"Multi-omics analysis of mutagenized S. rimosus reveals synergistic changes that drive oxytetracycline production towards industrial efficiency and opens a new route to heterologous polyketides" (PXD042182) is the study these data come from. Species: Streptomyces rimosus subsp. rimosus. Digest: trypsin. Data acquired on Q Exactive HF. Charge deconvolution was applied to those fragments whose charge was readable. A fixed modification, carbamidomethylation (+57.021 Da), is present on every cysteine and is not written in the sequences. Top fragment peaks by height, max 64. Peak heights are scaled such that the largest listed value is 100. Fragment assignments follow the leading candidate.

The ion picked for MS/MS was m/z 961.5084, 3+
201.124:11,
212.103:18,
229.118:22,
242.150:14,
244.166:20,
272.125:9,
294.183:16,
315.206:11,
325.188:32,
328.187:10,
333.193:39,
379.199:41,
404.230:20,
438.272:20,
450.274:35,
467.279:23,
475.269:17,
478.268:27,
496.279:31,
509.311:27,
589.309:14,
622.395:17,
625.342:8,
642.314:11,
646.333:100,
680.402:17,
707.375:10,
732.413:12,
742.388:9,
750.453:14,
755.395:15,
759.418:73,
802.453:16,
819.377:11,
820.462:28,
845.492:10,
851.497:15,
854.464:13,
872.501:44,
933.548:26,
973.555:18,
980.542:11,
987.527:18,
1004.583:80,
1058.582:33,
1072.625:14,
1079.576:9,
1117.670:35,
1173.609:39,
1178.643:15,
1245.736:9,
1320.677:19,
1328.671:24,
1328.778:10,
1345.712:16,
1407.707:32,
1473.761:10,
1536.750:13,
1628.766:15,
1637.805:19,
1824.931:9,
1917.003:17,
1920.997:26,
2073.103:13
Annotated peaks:
212.103  internal PN
242.150  internal LQ
325.188  internal PNL
333.193  y2
379.199  b4-H2O
404.230  y3
438.272  internal PNLL
475.269  y4
478.268  b5-H2O
496.279  b5
509.311  internal PNLLA
589.309  y5
622.395  internal PNLLAL
646.333  y6
707.375  b7
742.388  y7-NH3
759.418  y7
802.453  b8-H2O
820.462  b8
872.501  y8
933.548  b9
1004.583  b10
1058.582  y9
1079.576  y19-H2O++
1117.670  b11
1173.609  y10
1245.736  b12
1320.677  y11
1407.707  y12
1536.750  y13
1637.805  y14
1824.931  b17
Sequences that fit: {"EPLGVPNLLALQTESFDWLLGNAAWK": 0.99}
PTMs: none; Monoisotopic mass: 2881.5014 Da; Bond coverage: 19 of 25; Order not shown by the fragments: E1-V5, P6-N7, W25-K26